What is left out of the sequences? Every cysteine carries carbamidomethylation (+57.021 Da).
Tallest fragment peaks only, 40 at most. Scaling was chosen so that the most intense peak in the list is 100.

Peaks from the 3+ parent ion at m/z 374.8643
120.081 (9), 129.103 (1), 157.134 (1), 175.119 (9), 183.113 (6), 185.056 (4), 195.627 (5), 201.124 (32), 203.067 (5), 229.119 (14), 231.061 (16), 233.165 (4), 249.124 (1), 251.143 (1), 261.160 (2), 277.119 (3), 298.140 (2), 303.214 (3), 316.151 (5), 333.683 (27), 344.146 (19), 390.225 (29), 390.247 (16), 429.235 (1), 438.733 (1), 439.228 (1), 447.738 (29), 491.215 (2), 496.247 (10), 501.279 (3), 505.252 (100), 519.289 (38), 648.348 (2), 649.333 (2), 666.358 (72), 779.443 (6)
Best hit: IDDIFESKR (prob. 0.99)
Modified residues: none
Chemical formula: C49H79N13O17
Monoisotopic mass: 1121.5717 Da
Precursor mass error: -0.5 ppm
Share of listed intensity explained: 97%
Neutral mass: 1121.571 Da
Order taken from the database: none
Peaks accounted for:
120.081 9 immonium F
129.103 1 ?
157.134 1 ?
175.119 9 y1+
183.113 6 ?
185.056 4 ?
195.627 5 y3++
201.124 32 a2+
203.067 5 internal DD-CO
229.119 14 b2+
231.061 16 internal DD
233.165 4 internal IF-CO
249.124 1 internal FE-CO
251.143 1 y4-H2O++
261.160 2 internal IF
277.119 3 internal FE
298.140 2 ?
303.214 3 y2+
316.151 5 a3+
333.683 27 y5++
344.146 19 b3+
390.225 29 y6++
390.247 16 y3+
429.235 1 ?
438.733 1 y7-H2O++
439.228 1 y7-NH3++
447.738 29 y7++
491.215 2 internal DDIF
496.247 10 y8-H2O++
501.279 3 y4-H2O+
505.252 100 y8++
519.289 38 y4+
648.348 2 y5-H2O+
649.333 2 y5-NH3+
666.358 72 y5+
779.443 6 y6+

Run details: Recorded for this sample: run type: standard. Fragmentation type: HCD. The peptides are synthetic standards.